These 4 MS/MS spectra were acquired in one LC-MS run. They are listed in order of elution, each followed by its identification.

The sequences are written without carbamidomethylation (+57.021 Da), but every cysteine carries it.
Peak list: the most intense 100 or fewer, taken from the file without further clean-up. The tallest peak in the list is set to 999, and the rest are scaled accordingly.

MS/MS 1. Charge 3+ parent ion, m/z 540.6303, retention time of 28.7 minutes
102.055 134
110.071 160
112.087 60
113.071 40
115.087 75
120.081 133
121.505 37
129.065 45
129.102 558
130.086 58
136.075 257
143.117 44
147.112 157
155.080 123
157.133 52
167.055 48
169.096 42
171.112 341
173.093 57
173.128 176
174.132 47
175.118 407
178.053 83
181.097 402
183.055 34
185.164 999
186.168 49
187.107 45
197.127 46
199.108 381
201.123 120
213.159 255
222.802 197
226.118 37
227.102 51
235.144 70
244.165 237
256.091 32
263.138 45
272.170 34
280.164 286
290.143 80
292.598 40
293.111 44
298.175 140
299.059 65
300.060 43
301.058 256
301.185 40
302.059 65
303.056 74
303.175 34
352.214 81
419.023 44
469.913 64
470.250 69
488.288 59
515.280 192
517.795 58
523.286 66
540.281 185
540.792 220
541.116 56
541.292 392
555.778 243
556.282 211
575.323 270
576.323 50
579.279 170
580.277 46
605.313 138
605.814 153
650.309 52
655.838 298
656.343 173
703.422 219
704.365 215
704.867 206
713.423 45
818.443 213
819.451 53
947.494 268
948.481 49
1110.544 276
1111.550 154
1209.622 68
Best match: IVPTVYEDKSGKQR, very high, 99%
PTMs: none
From protein: Endoplasmic reticulum-Golgi intermediate compartment protein 1 (ERGIC1, Q969X5)
Fragment annotation:
E immonium	102.06
R-NH3 immonium	112.09
Y immonium	136.08
internal PT-CO	171.11
internal TV-CO	173.13
internal TV-CO+i	174.13
y(1)	175.12
internal PT-H2O	181.10
a(2)	185.16
a(2)+i	186.17
internal VP	197.13
internal PT	199.11
internal TV	201.12
b(2)	213.16
internal VY-CO	235.14
internal VY	263.14
internal VPT-H2O	280.16
internal YE	293.11
internal VPT	298.18
y(2)	303.18
y(6)(2+)	352.21
y(12)(3+)	469.91
y(12)(3+)+i	470.25
y(4)	488.29
b(9)(2+)	523.29
y(9)(2+)	555.78
y(9)(2+)+i	556.28
y(5)	575.32
y(5)+i	576.32
y(10)(2+)	605.31
y(10)(2+)+i	605.81
y(11)(2+)	655.84
y(11)(2+)+i	656.34
y(6)	703.42
y(12)(2+)	704.37
y(12)(2+)+i	704.87
y(7)	818.44
y(7)+i	819.45
y(8)	947.49
y(9)	1110.54
y(9)+i	1111.55
y(10)	1209.62

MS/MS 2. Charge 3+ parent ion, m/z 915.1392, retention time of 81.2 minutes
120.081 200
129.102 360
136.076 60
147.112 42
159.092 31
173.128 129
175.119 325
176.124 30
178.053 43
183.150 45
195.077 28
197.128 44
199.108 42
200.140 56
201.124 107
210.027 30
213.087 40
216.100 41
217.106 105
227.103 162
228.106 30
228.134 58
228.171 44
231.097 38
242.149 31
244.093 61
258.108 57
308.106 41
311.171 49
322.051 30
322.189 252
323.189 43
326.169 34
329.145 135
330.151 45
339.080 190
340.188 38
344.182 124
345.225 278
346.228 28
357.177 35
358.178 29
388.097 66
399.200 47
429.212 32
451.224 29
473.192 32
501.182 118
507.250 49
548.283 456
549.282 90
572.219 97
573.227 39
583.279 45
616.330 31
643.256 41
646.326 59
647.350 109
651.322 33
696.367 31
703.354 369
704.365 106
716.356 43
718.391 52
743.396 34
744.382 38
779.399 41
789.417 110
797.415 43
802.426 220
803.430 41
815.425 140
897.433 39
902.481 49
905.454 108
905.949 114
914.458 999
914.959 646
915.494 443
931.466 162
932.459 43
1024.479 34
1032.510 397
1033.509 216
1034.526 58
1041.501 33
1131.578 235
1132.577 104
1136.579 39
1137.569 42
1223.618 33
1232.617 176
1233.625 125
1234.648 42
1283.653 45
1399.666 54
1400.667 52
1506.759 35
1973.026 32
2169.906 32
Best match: VKASTEQAPELENLTVTEVGWDGLR picked at isotope +1, high, 90%
PTMs: none
From protein: Tenascin (TNC, P24821)
Fragment annotation:
W immonium	159.09
y(1)	175.12
y(1)+i	176.12
b(2)	228.17
internal EQA	329.15
internal EQA+i	330.15
internal PEL	340.19
y(3)	345.23
y(3)+i	346.23
internal LEN	357.18
b(6)	616.33
y(5)	646.33
y(6)	703.35
b(7)	744.38
b(8)-H2O	797.42
y(7)	802.43
y(7)+i	803.43
b(8)	815.43
y(8)	931.47
b(10)-NH3	1024.48
y(9)	1032.51
y(9)+i	1033.51
y(10)	1131.58
y(10)+i	1132.58
b(11)-H2O	1136.58
b(11)-NH3	1137.57
y(11)	1232.62
y(11)+i	1233.63
b(12)	1283.65

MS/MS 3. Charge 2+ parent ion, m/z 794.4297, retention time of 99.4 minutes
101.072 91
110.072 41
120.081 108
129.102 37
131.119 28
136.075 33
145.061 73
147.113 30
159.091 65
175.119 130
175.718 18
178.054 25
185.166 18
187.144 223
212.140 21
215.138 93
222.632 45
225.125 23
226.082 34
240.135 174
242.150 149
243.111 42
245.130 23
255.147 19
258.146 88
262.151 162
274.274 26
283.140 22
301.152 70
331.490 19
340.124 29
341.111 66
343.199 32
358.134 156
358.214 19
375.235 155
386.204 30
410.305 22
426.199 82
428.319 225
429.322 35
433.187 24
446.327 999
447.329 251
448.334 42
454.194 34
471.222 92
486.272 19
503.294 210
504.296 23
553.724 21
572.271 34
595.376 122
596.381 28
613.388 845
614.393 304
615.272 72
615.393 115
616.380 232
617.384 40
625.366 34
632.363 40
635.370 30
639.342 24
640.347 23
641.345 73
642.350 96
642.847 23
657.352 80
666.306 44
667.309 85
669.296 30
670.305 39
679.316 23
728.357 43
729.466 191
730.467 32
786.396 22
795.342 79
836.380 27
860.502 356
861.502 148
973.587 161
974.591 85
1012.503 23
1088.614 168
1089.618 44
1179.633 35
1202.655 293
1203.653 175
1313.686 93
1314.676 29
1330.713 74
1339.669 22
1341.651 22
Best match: [+43.0058]-TIQNDIMLLQLSR, very high, 99%
PTMs: carbamylation on the N-terminus
From protein: Cathepsin G (CTSG, P08311)
Fragment annotation:
Q immonium	101.07
b(1)	145.06
y(1)	175.12
b(2)-H2O	240.14
b(2)	258.15
y(2)	262.15
internal QND	358.13
internal IML	358.21
y(3)	375.24
b(3)	386.20
internal IQND	471.22
y(4)-NH3	486.27
y(4)	503.29
y(4)+i	504.30
b(5)	615.27
y(5)	616.38
y(5)+i	617.38
y(11)-NH3(2+)	657.35
b(6)	728.36
y(6)	729.47
y(6)+i	730.47
y(7)	860.50
y(7)+i	861.50
y(8)	973.59
y(8)+i	974.59
y(9)	1088.61
y(9)+i	1089.62
y(10)	1202.66
y(10)+i	1203.65
y(11)-NH3	1313.69
y(11)	1330.71

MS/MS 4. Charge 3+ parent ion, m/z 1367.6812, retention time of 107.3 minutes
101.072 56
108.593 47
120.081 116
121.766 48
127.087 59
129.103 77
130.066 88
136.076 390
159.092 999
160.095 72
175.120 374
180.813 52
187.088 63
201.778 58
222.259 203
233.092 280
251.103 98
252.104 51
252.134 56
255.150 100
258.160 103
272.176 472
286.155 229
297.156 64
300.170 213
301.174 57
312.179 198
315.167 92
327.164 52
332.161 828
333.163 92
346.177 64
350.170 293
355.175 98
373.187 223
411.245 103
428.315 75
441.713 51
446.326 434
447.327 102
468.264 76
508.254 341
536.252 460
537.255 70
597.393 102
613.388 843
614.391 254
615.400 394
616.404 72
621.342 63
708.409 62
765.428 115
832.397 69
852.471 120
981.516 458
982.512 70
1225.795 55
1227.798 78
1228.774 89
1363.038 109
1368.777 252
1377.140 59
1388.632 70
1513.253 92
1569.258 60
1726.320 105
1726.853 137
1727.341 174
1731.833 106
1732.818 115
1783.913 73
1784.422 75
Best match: YSVWIGGSILASLSTFQQMWISKQEYDESGPSIVHR picked at isotope +1, high, 85%; else other, very low, 15%
PTMs: none
Fragment annotation:
Q immonium	101.07
F immonium	120.08
Y immonium	136.08
W immonium	159.09
W immonium+i	160.10
y(1)	175.12
b(2)-H2O	233.09
b(2)	251.10
internal VW-CO	258.16
internal WI-CO	272.18
internal VW	286.16
internal WI	300.17
internal WI+i	301.17
y(2)	312.18
internal IGGS	315.17
b(3)-H2O	332.16
b(3)-H2O+i	333.16
b(3)	350.17
internal SVW-H2O	355.18
internal SVW	373.19
y(3)	411.25
a(4)	508.25
b(4)	536.25
b(4)+i	537.26
y(6)	708.41
y(7)	765.43
b(8)-H2O	832.40
y(8)	852.47
y(9)	981.52
y(9)+i	982.51
y(23)(2+)	1377.14
y(12)	1388.63
y(27)(2+)	1569.26
y(31)(2+)	1726.32
y(15)	1731.83

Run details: Species of origin: Homo sapiens. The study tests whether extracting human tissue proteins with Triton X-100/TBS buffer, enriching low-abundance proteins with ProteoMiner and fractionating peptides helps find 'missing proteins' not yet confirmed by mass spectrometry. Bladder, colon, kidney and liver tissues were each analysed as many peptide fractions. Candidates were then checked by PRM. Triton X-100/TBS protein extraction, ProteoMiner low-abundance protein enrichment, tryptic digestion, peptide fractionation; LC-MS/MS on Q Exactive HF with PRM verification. The sample: material: colon tissue; method: LC-MS/MS, Q Exactive HF. Proteolysis was carried out with trypsin. MS/MS fragmentation: HCD.